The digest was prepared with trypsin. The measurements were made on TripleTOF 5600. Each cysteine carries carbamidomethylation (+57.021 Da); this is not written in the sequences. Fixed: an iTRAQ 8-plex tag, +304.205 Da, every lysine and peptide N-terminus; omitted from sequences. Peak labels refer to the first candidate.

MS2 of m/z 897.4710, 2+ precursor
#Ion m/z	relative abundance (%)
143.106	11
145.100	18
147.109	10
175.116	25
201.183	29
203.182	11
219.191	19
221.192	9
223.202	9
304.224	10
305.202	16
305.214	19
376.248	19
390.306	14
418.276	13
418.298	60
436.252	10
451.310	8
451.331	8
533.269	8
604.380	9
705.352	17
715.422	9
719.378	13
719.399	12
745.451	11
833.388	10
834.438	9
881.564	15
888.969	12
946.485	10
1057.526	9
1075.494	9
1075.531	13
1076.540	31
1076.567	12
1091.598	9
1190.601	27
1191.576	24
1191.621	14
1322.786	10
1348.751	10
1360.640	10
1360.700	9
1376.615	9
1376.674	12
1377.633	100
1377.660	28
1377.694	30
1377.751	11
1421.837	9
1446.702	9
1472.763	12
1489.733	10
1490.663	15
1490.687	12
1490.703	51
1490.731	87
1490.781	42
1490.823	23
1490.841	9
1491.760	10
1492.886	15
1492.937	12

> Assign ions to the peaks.
mz,ion
175.116,y1
533.269,y4
705.352,y6
946.485,y8
1075.531,y9
418.298,b1
604.380,b2
719.399,b3
1490.781,b10
1057.526,y9-H2O
1472.763,b10-H2O
390.306,a1
888.969,precursor-NH3^2
305.214,tag ion

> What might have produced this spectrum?
LWDELQATTQER
Match confidence: 0.99
Runners-up: none close

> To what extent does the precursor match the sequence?
The m/z should be 897.4704 in theory, so the error is +0.7 ppm.

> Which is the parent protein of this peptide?
Spectrin beta chain (SPTB, A0ABI8ABE0), residues 1360 to 1371.

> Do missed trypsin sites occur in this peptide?
There are none.

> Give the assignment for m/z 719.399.
For m/z 719.399, the assignment is b3: the first 3 residues (LWD), charge 1+.